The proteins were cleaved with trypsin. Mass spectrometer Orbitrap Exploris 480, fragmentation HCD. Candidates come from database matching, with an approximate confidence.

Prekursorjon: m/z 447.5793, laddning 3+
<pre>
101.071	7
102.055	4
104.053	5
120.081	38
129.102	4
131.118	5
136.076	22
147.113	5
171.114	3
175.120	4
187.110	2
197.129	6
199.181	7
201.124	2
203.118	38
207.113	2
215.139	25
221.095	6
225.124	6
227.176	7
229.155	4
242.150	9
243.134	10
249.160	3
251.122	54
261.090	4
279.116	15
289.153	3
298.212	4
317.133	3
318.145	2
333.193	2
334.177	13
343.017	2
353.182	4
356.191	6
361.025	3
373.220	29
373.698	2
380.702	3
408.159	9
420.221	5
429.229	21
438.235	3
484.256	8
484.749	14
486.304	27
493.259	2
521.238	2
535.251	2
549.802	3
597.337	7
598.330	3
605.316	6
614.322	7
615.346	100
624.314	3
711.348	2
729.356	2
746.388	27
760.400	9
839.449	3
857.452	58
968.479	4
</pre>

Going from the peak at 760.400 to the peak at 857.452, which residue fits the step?
Gap: 97.052 | Match: proline (P) | Residue mass: 97.053

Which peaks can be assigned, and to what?
857.452 -> y7; 215.139 -> a2; 429.229 -> y7++; 484.749 -> y8-NH3++; 243.134 -> b2; 760.400 -> y6; 484.256 -> y8-H2O++; 614.322 -> y10++; 101.071 -> imm(Q); 605.316 -> y10-H2O++; 225.124 -> b2-H2O; 147.113 -> y1; 420.221 -> y3; 129.102 -> y1-H2O; 968.479 -> y8-NH3; 102.055 -> imm(E); 839.449 -> y7-H2O; 438.235 -> int. PPKD; 380.702 -> y6++; 624.314 -> int. PPKDW; 549.802 -> y9++; 711.348 -> int. PPKDWS; 535.251 -> y4; 493.259 -> y8++

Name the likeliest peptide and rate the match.
#1 LEIQPPKDWSK, 0.99

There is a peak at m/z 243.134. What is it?
For m/z 243.134, the assignment is b2: the first 2 residues (LE), charge 1+.

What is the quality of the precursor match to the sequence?
With a calculated m/z of 447.5785, the error comes to +1.8 ppm.

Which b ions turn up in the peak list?
b2.

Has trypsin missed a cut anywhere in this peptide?
Cleavage did not occur after K7; the total is 1.